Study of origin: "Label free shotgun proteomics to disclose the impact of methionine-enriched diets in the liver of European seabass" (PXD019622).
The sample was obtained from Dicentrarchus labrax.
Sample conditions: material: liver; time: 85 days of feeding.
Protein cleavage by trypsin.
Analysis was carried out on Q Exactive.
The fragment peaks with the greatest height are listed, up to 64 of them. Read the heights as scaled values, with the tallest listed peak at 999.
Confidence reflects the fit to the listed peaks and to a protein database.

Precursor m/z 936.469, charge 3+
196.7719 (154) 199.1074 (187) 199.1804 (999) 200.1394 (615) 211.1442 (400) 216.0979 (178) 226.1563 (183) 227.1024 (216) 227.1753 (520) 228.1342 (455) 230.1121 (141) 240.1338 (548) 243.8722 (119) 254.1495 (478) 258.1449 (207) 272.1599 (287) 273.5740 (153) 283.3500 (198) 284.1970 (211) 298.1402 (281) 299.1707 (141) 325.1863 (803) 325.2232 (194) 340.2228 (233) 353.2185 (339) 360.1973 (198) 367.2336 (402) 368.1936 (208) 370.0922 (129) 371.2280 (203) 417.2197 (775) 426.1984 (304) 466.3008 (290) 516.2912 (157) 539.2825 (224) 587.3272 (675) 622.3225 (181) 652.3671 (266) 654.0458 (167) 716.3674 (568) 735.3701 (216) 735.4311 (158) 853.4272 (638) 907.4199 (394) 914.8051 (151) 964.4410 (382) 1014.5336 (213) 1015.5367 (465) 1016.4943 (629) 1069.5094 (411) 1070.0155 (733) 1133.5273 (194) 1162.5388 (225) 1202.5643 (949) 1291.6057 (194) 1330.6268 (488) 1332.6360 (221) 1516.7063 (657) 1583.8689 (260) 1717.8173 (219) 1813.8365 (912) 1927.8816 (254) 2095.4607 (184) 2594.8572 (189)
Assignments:
199.1074,int EP-28
199.1804,a2
200.1394,int IN-28
211.1442,int PI
227.1024,int EP
227.1753,b2
228.1342,int IN
240.1338,int GTV-18
254.1495,int LGT-18
258.1449,int GTV
272.1599,int LGT
284.1970,b3
298.1402,int PEA
325.1863,int PIN
360.1973,y3
367.2336,b4-18
371.2280,int LGTV
417.2197,y4
466.3008,b5-18
516.2912,y5
587.3272,y6
622.3225,int PINPEA
652.3671,b7-18
716.3674,y7
853.4272,y8
907.4199,y15^2
964.4410,y16^2
1016.4943,y9
1069.5094,y18^2
1070.0155,y18^2 iso1
1162.5388,y20^2
1202.5643,y10
1330.6268,y11
1516.7063,y12
1813.8365,y15
1927.8816,y16
Suggested sequence: ILGTVGEPINPEAWQWYHEAVGQGR
Est. probability: 99%
Modifications: none | Formula: C128H187N35O37 | Monoisotopic mass: 2806.3827 Da | Share of listed intensity explained: 74% | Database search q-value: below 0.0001 | Protein match: Acetyl-coenzyme A synthetase, cytoplasmic (acss2l, A0A8C4IUQ1) | Taxon: Dicentrarchus labrax | Measured neutral mass: 2806.385 Da | Stretches of unproven order: T4-V5, G6-E7, P8-I9, P11-A13, Q23-R25